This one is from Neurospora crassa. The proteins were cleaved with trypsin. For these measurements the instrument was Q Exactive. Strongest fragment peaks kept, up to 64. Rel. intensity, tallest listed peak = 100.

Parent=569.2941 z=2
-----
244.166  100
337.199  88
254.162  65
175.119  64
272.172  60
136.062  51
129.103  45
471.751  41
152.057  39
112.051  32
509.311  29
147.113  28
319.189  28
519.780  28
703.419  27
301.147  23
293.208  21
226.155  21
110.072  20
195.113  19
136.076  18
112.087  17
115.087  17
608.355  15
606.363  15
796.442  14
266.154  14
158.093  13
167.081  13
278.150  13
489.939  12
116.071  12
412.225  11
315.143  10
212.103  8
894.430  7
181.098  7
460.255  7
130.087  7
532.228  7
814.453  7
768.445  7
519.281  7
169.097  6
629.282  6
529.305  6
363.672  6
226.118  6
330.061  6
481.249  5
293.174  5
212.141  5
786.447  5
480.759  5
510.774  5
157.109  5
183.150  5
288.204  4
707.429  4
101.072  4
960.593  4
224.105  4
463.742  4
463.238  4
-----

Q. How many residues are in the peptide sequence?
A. Length: 10 residues.

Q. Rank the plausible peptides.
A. RPT[+79.9663]PPPPAPK (99%)

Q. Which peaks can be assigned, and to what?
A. 112.087 = imm(R-NH3), 129.103 = y1-H2O, 130.087 = y1-NH3, 147.113 = y1, 226.155 = y2-H2O, 244.166 = y2, 254.162 = b2, 266.154 = b5-H3PO4²⁺, 315.143 = b5²⁺, 337.199 = b3-H3PO4, 363.672 = b6²⁺, 460.255 = int PPPPA, 509.311 = y5, 532.228 = b4, 606.363 = y6, 629.282 = b5, 703.419 = y7, 786.447 = y8-H3PO4, 796.442 = b8-H3PO4, 894.430 = b8

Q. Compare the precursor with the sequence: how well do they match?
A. A theoretical m/z of 569.2944 puts the error at -0.6 ppm.

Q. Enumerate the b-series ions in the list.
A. b2, b4, b5, b6 and b8.